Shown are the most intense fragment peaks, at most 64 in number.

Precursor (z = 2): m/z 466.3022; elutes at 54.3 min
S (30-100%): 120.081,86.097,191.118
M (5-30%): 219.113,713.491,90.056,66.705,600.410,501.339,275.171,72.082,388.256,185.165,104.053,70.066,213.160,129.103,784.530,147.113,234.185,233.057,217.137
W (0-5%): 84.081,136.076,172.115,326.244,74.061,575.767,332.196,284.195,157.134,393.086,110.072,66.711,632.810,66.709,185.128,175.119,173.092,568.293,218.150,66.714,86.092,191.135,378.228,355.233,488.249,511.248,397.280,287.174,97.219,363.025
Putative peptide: FALVLLGAK
ID confidence: near certain, 99%
Chemical formula: C46H78N10O10
Precursor mass error: -0.4 ppm
Matched intensity: 75%
Bond coverage: 8 of 8
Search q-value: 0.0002
Organism: Myxococcus xanthus
Residues the ladder does not order: none
Fragment ions: imm(V) (72.082); imm(K-NH3) (84.081); imm(L/I) (86.097); imm(F) (120.081); y1-H2O (129.103); y1 (147.113); internal-AL-CO (157.134); internal-AL (185.128); internal-LV-CO (185.165); a2 (191.118); internal-LV (213.160); y2 (218.150); b2 (219.113); y3 (275.171); internal-ALV (284.195); internal-LVL (326.244); b3 (332.196); internal-LLGA (355.233); y4 (388.256); internal-ALVL (397.280); y5 (501.339); y6 (600.410); y7 (713.491); y8 (784.530)

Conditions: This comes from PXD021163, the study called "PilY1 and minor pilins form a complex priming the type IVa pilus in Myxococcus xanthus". Sample origin: Myxococcus xanthus DK 1622. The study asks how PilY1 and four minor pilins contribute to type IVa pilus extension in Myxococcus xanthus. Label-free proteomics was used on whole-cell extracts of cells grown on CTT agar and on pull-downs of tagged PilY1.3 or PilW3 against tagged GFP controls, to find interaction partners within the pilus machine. Protease for the digest: trypsin. The spectra were recorded on Q Exactive.